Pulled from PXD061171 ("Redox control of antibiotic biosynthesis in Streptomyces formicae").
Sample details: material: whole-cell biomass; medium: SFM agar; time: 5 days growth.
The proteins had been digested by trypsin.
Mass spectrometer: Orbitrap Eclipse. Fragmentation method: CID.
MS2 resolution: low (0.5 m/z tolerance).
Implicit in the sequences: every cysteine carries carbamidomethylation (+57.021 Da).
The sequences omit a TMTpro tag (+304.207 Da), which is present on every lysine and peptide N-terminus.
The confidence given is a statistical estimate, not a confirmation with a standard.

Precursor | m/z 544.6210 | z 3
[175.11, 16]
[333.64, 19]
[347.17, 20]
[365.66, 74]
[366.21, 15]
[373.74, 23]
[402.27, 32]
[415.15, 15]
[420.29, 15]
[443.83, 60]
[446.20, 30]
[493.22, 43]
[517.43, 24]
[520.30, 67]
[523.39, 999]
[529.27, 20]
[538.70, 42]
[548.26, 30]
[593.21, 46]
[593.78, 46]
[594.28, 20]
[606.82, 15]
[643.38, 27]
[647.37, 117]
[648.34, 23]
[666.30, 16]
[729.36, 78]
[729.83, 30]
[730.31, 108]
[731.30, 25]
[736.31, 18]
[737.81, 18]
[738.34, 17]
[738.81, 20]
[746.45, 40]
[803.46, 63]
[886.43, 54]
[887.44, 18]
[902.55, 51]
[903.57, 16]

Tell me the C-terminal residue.
It is arginine (R).

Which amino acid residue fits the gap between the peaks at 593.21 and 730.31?
The difference is 137.10, which corresponds to histidine (H), residue mass 137.06.

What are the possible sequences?
DGAVVGVHM[Oxidation]VGDR
Est. probability: 99%

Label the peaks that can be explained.
175.11: y1+
347.17: y3+
365.66: y6++
402.27: b6++
443.83: y8++
446.20: y4+
493.22: y9++
548.26: b3+
593.21: y5+
593.78: b9++
643.38: b10++
647.37: b4+
648.34: b4+ isotope
730.31: y6+
731.30: y6+ isotope
746.45: b5+
803.46: b6+
886.43: y8+
887.44: y8+ isotope
902.55: b7+
903.57: b7+ isotope

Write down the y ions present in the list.
y1, y3, y4, y5, y6, y8 and y9.

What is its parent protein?
Dihydrolipoyl dehydrogenase (KY5_2165, A0A291Q6R6), residues 399 to 411; number of other genes with the same peptide: 1.

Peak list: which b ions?
b3, b4, b5, b6, b7, b9 and b10.

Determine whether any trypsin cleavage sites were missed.
There are none.